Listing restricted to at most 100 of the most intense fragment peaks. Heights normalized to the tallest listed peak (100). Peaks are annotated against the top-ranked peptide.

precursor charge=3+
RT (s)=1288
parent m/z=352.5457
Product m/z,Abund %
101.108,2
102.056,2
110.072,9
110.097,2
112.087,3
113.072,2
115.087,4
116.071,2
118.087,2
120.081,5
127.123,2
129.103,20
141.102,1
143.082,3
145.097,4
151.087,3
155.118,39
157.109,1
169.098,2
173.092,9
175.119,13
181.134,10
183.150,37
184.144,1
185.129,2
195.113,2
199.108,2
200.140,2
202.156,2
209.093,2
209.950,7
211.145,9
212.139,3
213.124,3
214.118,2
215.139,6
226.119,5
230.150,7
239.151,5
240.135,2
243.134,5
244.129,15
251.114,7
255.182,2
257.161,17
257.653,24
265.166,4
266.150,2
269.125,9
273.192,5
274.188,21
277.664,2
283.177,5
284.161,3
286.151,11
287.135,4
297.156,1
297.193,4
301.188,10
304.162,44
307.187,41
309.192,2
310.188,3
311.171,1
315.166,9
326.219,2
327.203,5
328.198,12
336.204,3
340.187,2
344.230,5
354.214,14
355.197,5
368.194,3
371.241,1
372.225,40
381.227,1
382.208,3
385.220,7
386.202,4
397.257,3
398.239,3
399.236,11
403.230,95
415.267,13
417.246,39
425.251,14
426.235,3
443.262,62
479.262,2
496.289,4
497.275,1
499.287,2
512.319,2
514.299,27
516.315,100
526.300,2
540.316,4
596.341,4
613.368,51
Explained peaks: 118.087 = y1, 274.188 = y2, 403.230 = y3, 516.315 = y4, 613.368 = y5, 307.187 = y5 2+, 230.150 = b2, 301.188 = b3, 372.225 = b4, 443.262 = b5, 540.316 = b6, 327.203 = b7 2+, 257.161 = y2-NH3, 385.220 = y3-H2O, 386.202 = y3-NH3, 499.287 = y4-NH3, 596.341 = y5-NH3, 212.139 = b2-H2O, 213.124 = b2-NH3, 283.177 = b3-H2O, 284.161 = b3-NH3, 354.214 = b4-H2O, 355.197 = b4-NH3, 425.251 = b5-H2O, 426.235 = b5-NH3, 101.108 = a1, 202.156 = a2, 273.192 = a3, 344.230 = a4, 415.267 = a5, 512.319 = a6, 115.087 = int. AA-CO, 141.102 = int. AP-CO, 143.082 = int. AA, 145.097 = int. TA-CO, 169.098 = int. AP, 173.092 = int. TA, 183.150 = int. PI-CO, 211.145 = int. PI, 214.118 = int. AAA, 215.139 = int. IE-CO, 226.119 = int. TAA-H2O, 240.135 = int. AAP, 243.134 = int. IE, 244.129 = int. TAA, 286.151 = int. ER, 311.171 = int. AAAP, 315.166 = int. TAAA, 340.187 = int. PIE, 381.227 = int. IER-H2O, 399.236 = int. IER, 496.289 = int. PIER, 102.056 = imm E, 112.087 = imm R-NH3
Putative peptide: KTAAAPIERV
Confidence in the match: 99%
PTMs: none | Calculated monoisotopic mass: 1054.6135 Da | Mass error: +1.7 ppm | Explained intensity: 67% | Protein's organism: Macrostomum lignano | Measured neutral mass: 1054.615 Da

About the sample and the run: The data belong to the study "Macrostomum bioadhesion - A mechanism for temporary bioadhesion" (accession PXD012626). The sample under study is from Macrostomum lignano. The sample: strain: DV1; material: tail tissue; extract: deglycosylated. The protease used was Lys-N. The measurements used Q Exactive as the mass spectrometer and HCD for fragmentation.